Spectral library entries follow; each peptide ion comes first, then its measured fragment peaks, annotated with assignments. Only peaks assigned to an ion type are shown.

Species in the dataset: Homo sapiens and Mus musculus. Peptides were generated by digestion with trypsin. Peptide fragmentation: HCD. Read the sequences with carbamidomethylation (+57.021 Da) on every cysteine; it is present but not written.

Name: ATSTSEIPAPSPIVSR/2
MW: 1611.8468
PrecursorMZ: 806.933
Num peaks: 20
171.076 3 int. TS-H2O
173.092 2 b(2)
175.119 3 y(1)
189.087 2 int. TS
217.082 3 int. SE
242.114 2 b(3)-H2O
330.166 3 int. SEI
343.162 4 b(4)-H2O
405.163 2 int. STSE
430.191 2 b(5)-H2O
559.236 7 b(6)-H2O
577.248 4 b(6)
672.319 3 b(7)-H2O
690.331 2 b(7)
755.441 8 y(7)
826.478 3 y(8)
906.509 2 y(9)-NH3
923.531 100 y(9)
1165.659 3 y(11)
1252.694 3 y(12)
Confidence in the match: 99%

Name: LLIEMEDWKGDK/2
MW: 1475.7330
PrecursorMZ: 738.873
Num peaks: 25
102.056 3 imm E
104.053 7 imm M
129.103 50 y(1)-H2O
130.086 10 y(1)-NH3
147.113 17 y(1)
159.092 10 imm W
199.181 100 a(2)
215.138 16 int. IE-CO
227.175 88 b(2)
243.134 24 int. IE
262.139 3 y(2)
315.181 4 int. WK
319.162 16 y(3)
376.117 7 int. MED
429.250 3 y(4)-H2O
447.257 15 y(4)
505.156 4 int. EMED
560.245 3 y(9)-H2O²⁺
625.788 12 y(10)²⁺
633.336 26 y(5)
748.365 13 y(6)
877.407 16 y(7)
1008.446 30 y(8)
1137.490 35 y(9)
1250.567 22 y(10)
Confidence in the match: 99%

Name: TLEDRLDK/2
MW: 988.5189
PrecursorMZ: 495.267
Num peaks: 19
102.055 3 imm E
129.102 7 y(1)-H2O
130.086 8 y(1)-NH3
147.113 8 y(1)
187.144 100 a(2)
215.139 13 b(2)
262.140 4 y(2)
401.176 3 int. EDR
444.743 7 y(7)²⁺
500.246 2 int. DRLD
531.327 6 y(4)
615.312 3 b(5)
628.340 2 y(5)-H2O
646.351 10 y(5)
757.385 11 y(6)-H2O
758.378 6 y(6)-NH3
775.394 43 y(6)
843.418 5 b(7)
888.481 5 y(7)
Confidence in the match: 99%

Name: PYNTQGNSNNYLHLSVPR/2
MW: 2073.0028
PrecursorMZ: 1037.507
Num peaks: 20
136.076 17 imm Y
175.119 27 y(1)
233.129 50 a(2)
255.146 12 y(2)-NH3
261.123 39 b(2)
272.171 100 y(2)
371.239 17 y(3)
375.167 52 b(3)
458.208 12 b(4)-H2O
458.271 97 y(4)
476.214 9 b(4)
571.356 77 y(5)
604.280 13 b(5)
708.410 60 y(6)
821.502 16 y(7)
984.566 17 y(8)
1212.642 13 y(10)
1299.689 28 y(11)
1470.733 61 y(13)
1598.776 28 y(14)
Confidence in the match: 99%